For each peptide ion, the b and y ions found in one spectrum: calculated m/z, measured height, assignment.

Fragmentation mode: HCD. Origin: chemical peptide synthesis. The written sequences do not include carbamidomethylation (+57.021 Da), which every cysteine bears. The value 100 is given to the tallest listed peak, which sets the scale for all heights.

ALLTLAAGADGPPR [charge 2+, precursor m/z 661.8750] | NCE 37
175.1190	7	y1
185.1284	33	b2
272.1717	2	y2
298.2125	8	b3
369.2245	7	y3
399.2602	10	b4
426.2459	100	y4
512.3442	1	b5
541.2729	4	y5
612.3100	5	y6
669.3315	30	y7
740.3686	35	y8
811.4057	52	y9
924.4897	21	y10
1025.5375	21	y11
1138.6215	5	y12

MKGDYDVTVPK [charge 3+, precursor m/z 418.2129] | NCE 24
147.1128	6	y1
222.6445	4	y4 2+
244.1656	100	y2
260.1427	5	b2
272.1787	6	y5 2+
343.2340	18	y3
355.6443	16	b6 2+
405.1786	2	b7 2+
432.1911	7	b4
444.2816	66	y4
543.3501	19	y5
561.2955	6	y10 2+
595.2545	6	b5
658.3770	6	y6
710.2814	79	b6
809.3498	8	b7
910.3975	2	b8

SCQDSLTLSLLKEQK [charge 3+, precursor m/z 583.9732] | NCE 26
147.1128	4	y1
248.0699	36	b2
275.1714	4	y2
323.2001	1	y5 2+
376.1285	3	b3
404.2140	3	y3
423.2582	3	y7 2+
479.8002	3	y8 2+
491.1555	3	b4
530.3240	5	y9 2+
532.3090	5	y4
586.8661	4	y10 2+
630.3821	14	y11 2+
645.3930	5	y5
687.8956	37	y12 2+
691.2715	1	b6
751.9249	100	y13 2+
758.4771	4	y6
792.3193	1	b7
831.9402	4	y14 2+
845.5091	11	y7
958.5931	4	y8
1059.6409	4	y9

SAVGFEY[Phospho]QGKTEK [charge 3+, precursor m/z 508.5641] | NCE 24
147.1128	2	y1
159.0764	17	b2
258.1448	6	b3
315.1663	1	b4
377.2031	2	y3
467.2075	2	y7 2+
531.7288	7	y8 2+
562.3195	2	y5
605.2630	17	y9 2+
624.7684	5	b11 2+
633.7737	100	y10 2+
683.3079	76	y11 2+
690.3781	2	y6
718.8265	5	y12 2+
933.4077	3	y7
1062.4503	2	y8

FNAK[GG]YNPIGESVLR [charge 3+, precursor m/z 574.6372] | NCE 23
175.1190	2	y1
262.1186	5	b2
288.2030	1	y2
333.1557	1	b3
387.2714	2	y3
426.7036	4	b6 2+
435.7558	22	y8 2+
474.3035	7	y4
475.2299	17	b7 2+
492.7773	2	y9 2+
531.7720	5	b8 2+
560.2827	1	b9 2+
574.3090	40	y10 2+
575.2936	30	b4
603.3461	8	y5
660.3675	100	y6
695.3779	3	y11 2+
730.8964	10	y12 2+
738.3569	2	b5
773.4516	6	y7
787.9179	2	y13 2+
852.3999	14	b6
870.5043	8	y8
949.4526	1	b7

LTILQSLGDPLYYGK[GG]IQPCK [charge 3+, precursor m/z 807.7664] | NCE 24
147.1128	5	y1
215.1390	36	b2
307.1435	3	y2
328.2231	35	b3
404.1962	70	y3
441.3072	27	b4
472.7527	5	y7 2+
532.2548	15	y4
554.2844	16	y8 2+
569.3657	17	b5
635.8161	12	y9 2+
645.3389	13	y5
656.3978	8	b6
740.8845	66	y11 2+
769.4818	6	b7
798.3979	15	y12 2+
826.5033	3	b8
826.9087	69	y13 2+
883.4507	33	y14 2+
887.4767	7	y6
926.9667	100	y15 2+
941.5302	14	b9
944.4982	34	y7
990.9960	83	y16 2+
1009.5515	2	b17 2+
1047.5381	69	y17 2+
1104.0801	26	y18 2+
1107.5615	36	y8
1151.6670	8	b11
1154.6039	6	y19 2+
1270.6249	16	y9
1314.7303	3	b12
1480.7617	15	y11
1652.8101	4	y13

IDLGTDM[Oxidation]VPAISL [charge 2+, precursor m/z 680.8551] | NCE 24
132.1019	13	y1
219.1339	100	y2
229.1183	4	b2
332.2180	8	y3
342.2024	3	b3
500.3079	38	y5
599.3763	4	y6
615.2985	11	b6
762.3339	6	b7
861.4022	36	b8
958.4550	1	b9
1029.4921	30	b10
1142.5762	31	b11
1229.6083	3	b12

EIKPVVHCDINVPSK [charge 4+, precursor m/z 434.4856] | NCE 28
147.1128	25	y1
166.1024	13	y3 2+
215.6366	2	y4 2+
234.1448	31	y2
243.1339	8	b2
331.1976	100	y3
371.2289	2	b3
423.2203	3	y11 3+
430.2660	7	y4
482.2577	2	b8 2+
498.2695	3	y13 3+
539.7711	24	b9 2+
544.3090	8	y5
596.3132	18	b10 2+
653.3347	38	b11 2+
666.4185	1	b6
702.8688	2	b12 2+
772.4199	2	y7
803.4774	2	b7